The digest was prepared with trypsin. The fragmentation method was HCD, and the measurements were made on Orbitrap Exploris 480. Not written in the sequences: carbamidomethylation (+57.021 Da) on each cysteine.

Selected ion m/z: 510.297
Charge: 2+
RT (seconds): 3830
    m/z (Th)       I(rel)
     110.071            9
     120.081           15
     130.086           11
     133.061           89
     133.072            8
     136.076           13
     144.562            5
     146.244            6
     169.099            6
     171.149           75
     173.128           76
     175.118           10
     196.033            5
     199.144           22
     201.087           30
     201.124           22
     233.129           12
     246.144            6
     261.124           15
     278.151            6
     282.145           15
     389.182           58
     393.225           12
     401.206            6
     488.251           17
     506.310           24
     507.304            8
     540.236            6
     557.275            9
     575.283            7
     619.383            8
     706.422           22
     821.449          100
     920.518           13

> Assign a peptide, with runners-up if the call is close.
VVN(+0.98)SILAFR
How sure: 99%

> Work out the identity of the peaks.
175.12 is y1+, 393.23 is y3+, 506.31 is y4+, 619.38 is y5+, 706.42 is y6+, 821.45 is y7+, 920.52 is y8+, 199.14 is b2+, 401.21 is b4+, 171.15 is a2+, 173.13 is internal-SI-CO, 201.12 is internal-SI, 120.08 is F immonium

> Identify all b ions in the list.
b2 and b4.

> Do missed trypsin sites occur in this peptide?
No, none.

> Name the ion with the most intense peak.
What appears at m/z 821.449 is y7+, namely the last 7 residues (NSILAFR), charge 1+.